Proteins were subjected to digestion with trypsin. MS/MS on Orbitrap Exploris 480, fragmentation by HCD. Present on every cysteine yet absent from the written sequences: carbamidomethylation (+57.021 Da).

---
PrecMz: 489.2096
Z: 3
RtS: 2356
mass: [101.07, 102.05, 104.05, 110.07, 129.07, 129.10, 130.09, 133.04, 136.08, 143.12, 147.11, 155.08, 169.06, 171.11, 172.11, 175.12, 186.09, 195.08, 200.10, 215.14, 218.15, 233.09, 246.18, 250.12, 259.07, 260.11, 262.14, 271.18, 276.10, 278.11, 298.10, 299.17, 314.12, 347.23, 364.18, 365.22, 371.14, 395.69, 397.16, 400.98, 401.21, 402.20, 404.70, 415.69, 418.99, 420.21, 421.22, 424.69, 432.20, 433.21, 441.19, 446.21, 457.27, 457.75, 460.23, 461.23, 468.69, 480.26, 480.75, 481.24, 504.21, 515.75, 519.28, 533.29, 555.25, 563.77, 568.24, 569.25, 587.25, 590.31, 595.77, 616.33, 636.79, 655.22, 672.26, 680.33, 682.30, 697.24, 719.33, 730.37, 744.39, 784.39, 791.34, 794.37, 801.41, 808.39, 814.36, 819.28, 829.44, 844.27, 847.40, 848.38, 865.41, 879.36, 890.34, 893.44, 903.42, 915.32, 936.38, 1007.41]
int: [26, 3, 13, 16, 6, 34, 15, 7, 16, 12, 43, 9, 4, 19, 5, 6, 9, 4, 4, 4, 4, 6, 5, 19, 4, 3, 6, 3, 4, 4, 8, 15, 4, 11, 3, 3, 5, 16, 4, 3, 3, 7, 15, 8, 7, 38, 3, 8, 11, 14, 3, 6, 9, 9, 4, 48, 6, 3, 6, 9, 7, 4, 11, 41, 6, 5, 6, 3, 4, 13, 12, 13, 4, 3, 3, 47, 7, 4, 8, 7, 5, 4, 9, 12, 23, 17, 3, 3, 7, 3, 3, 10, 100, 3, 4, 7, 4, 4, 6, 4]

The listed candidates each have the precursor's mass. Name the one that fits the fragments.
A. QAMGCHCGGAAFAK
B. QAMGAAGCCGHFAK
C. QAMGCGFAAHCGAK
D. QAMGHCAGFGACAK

Candidate B: QAMGAAGCCGHFAK.

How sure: firm
Interpreted peaks: 147.11 is y1, 129.10 is y1-H2O, 101.07 is a1, 110.07 is immonium H, 130.09 is y1-NH3, 104.05 is immonium M, 719.33 is y6, 133.04 is immonium C(cam), 504.21 is y9^2, 568.24 is y11^2, 936.38 is y8, 468.69 is y8^2, 172.11 is a2, 371.14 is b4-NH3, 200.10 is b2, 314.12 is b3-NH3, 218.15 is y2, 587.25 is b7, 1007.41 is y9, 879.36 is y7, 365.22 is y3, 569.25 is b7-H2O, 441.19 is b5-H2O
Probably co-isolated: LGQM[+15.9949]GETVK/2 at m/z 489.75, with 171.11 is b2, 246.18 is y2, 299.17 is b3, 347.23 is y3, 446.21 is b4, 533.29 is y5, 680.33 is y6, 808.39 is y7, 865.41 is y8